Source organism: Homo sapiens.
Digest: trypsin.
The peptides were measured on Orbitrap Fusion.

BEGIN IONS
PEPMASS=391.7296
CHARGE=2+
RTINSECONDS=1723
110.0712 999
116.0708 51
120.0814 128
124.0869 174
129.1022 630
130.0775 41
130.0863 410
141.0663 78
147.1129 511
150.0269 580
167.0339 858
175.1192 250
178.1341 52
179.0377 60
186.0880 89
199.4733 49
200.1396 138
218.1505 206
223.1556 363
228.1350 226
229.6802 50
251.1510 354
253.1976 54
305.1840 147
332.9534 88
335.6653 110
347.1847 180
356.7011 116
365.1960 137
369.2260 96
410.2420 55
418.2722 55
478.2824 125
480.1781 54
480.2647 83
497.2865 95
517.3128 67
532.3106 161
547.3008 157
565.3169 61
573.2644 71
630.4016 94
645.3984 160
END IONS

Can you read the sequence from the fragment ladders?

The precursor appears at m/z 391.7296 with charge 2+; its neutral mass is 781.445 Da.

In the y series, reading runs from the C-terminus and begins at water plus a proton (19.018):
y1 147.1129: +128.0951 = K
y2 218.1505: +71.0376 = A
y3 305.1840: +87.0335 = S
y4 418.2722: +113.0882 = L/I
y5 532.3106: +114.0384 = N
y6 645.3984: +113.0878 = L/I
Step from the last y ion to MH+: 137.05 = H

Here is the b series, read from the N-terminus and starting from a proton (1.007):
b2 251.1510: +250.1437 = a mass that would fit H + L/I
b3 365.1960: +114.0450 = N
b4 478.2824: +113.0864 = L/I
b5 565.3169: +87.0345 = S
What is left from the last b ion to MH+ less water: 199.12 = a mass that would fit A + K

The matched peptide is HLNLSAK, calculated mass 781.445 Da. The ladders do not distinguish L from I.

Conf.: near certain, 99%
Explained peaks:
| m/z | ion |
|---|---|
| 110.0712 | imm. H |
| 129.1022 | y1-H2O |
| 147.1129 | y1 |
| 130.0863 | y1-NH3 |
| 223.1556 | a2 |
| 251.1510 | b2 |
| 228.1350 | int LN |
| 218.1505 | y2 |
| 347.1847 | b3-H2O |
| 532.3106 | y5 |
| 645.3984 | y6 |
| 547.3008 | b5-H2O |
| 305.1840 | y3 |
| 200.1396 | y2-H2O |
| 365.1960 | b3 |
| 478.2824 | b4 |
| 565.3169 | b5 |
| 418.2722 | y4 |